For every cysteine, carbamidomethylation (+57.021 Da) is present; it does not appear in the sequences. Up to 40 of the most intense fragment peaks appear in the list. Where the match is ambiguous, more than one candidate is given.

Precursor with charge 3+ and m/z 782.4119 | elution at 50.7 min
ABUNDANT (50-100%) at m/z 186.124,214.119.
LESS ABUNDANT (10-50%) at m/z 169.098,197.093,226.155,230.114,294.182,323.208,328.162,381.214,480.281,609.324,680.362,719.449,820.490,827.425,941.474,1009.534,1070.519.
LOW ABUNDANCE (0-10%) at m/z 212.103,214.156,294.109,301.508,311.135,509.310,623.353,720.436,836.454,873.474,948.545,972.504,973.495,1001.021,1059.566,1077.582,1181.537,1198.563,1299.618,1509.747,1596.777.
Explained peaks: y(2) +FK (294.18) | y(3) +S (381.21) | y(4) +V (480.28) | y(5) +E (609.32) | y(6) +A (680.36) | y(7) +F (827.43) | y(8) +N (941.47) | y(9) +E (1070.52) | y(10) +Q (1198.56) | y(11) +T (1299.62) | y(13) +PL (1509.75) | y(14) +S (1596.78) | y(18)^2 (1009.53) | b(2) +NV (214.12) | b(3) +N (328.16) | b(8) (836.45) | y(10)-17 (1181.54) | y(18)-17^2 (1001.02) | b(2)-17 (197.09) | b(3)-17 (311.14) | a(2) (186.12) | int NP (212.10) | int PK (226.16) | int TQ (230.11) | int PPK (323.21) | int PPKVS (509.31)
Putative peptide: NVNPPKVSPLTQENFAEVSFK
P(correct): 99%
Elemental formula: C106H165N27O33
Calculated mass: 2344.2063 Da
Explained intensity: 79%
Bonds covered: 14 of 20
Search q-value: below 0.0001
Protein: ABC transporter substrate-binding protein (OGH68_25845, A0ABY6IC16)
Location: 535-555
Residues the ladder does not order: N1-V2, P4-V7, P9-L10, F20-K21

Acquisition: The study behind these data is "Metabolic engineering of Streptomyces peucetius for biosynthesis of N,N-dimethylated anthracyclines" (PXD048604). Organism: Streptomyces peucetius subsp. caesius. Digest: trypsin. Mass spectrometer: Q Exactive HF. Fragmentation method: HCD.